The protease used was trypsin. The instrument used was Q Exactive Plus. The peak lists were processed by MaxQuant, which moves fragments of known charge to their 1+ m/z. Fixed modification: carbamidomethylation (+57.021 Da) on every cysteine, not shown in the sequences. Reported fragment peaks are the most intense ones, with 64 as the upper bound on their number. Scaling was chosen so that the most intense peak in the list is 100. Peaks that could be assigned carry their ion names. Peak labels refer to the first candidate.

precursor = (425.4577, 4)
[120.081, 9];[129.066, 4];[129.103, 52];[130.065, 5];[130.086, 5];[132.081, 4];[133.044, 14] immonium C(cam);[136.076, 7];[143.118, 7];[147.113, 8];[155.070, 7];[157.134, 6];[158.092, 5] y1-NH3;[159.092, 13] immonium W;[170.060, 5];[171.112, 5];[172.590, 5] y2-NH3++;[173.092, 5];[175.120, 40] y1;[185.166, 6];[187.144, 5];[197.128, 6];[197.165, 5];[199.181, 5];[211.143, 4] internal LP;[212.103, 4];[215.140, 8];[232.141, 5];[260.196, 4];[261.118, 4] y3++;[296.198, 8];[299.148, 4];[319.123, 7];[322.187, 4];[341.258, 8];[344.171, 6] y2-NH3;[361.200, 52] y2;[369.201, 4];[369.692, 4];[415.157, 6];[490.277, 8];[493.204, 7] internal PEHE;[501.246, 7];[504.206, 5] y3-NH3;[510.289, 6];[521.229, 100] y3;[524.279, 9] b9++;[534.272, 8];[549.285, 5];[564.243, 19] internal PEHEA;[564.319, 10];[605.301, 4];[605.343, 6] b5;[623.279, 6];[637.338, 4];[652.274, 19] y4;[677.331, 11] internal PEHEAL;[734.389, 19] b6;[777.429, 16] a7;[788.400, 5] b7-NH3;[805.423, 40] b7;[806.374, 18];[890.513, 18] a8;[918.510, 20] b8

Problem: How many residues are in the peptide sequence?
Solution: 13 residues long.

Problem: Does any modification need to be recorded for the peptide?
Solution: No, none.

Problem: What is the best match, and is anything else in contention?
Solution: KLPEHEALEMCWR (near certain)

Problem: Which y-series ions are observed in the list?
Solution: y1, y2, y3 and y4.

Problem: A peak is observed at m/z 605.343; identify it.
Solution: The peak at m/z 605.343 is b5: the first 5 residues (KLPEH), charge 1+.